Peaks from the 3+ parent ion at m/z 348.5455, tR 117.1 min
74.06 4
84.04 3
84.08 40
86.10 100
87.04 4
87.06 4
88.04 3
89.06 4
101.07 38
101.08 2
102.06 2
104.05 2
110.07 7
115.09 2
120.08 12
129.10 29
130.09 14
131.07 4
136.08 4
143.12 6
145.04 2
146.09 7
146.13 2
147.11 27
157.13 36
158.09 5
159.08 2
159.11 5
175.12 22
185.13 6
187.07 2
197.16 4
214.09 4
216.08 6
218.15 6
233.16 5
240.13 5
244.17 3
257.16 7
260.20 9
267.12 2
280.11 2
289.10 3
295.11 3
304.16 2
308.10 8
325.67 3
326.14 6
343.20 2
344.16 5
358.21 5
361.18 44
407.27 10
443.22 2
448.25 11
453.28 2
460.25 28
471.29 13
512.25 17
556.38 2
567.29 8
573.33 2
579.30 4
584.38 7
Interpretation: KQTLLVGER (firm)
Calculated monoisotopic mass: 1042.6135 Da
Mass error: +1.1 ppm
Bond coverage: 7 of 8
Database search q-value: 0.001
Observed mass: 1042.615 Da
Ions assigned:
* 74.06 = imm T
* 84.04 = imm E-H2O
* 84.08 = imm K-NH3
* 86.10 = imm L/I
* 101.07 = imm Q
* 102.06 = imm E
* 120.08 = b2-H2O^2
* 158.09 = y1-NH3
* 159.08 = GE-CO internal
* 175.12 = y1
* 187.07 = GE internal
* 240.13 = b2-NH3
* 257.16 = b2
* 304.16 = y2
* 343.20 = QTL internal
* 344.16 = y3-NH3
* 358.21 = b3
* 361.18 = y3
* 443.22 = y4-NH3
* 453.28 = b4-H2O
* 460.25 = y4
* 471.29 = b4
* 556.38 = a5
* 573.33 = y5
* 584.38 = b5

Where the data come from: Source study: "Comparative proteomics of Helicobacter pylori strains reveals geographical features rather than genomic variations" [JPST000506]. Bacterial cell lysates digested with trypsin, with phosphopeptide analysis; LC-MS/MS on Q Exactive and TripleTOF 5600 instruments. The sample: organism: Helicobacter pylori. Enzyme used for proteolysis: trypsin.